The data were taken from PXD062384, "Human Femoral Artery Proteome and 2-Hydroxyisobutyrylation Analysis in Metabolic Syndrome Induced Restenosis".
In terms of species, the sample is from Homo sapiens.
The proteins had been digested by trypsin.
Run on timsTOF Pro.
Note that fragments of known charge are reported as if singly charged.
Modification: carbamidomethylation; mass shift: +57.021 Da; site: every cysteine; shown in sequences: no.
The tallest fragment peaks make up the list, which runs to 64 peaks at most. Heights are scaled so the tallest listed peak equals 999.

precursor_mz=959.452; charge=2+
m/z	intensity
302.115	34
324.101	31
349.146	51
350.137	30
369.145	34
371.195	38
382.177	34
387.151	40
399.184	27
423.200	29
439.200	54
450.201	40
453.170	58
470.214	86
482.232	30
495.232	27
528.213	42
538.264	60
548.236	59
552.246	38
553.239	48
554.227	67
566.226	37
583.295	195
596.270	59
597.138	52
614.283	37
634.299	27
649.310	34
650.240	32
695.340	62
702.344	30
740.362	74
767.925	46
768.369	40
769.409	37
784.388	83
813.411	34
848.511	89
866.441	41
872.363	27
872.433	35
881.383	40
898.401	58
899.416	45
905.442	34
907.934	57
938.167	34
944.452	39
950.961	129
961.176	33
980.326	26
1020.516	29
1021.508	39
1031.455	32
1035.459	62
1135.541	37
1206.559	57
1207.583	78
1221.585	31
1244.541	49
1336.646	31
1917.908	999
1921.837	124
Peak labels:
y_3+ 470.214
y_4+ 583.295
b_6-H2O+ 596.270
b_6+ 614.283
b_7-H2O+ 695.340
b_8+ 784.388
b_9-NH3+ 866.441
y_7-NH3+ 881.383
y_7+ 898.401
b_10+ 1020.516
y_8+ 1035.459
p+ 1917.908
Possible sequences: {"NLD[Dehydrated]STTVAVHGEEIYCK": 0.15, "NLDST[Dehydrated]TVAVHGEEIYCK": 0.15, "NLDS[Dehydrated]TTVAVHGEEIYCK": 0.05}
Localization is not certain.
Precursor neutral mass: 1916.889 Da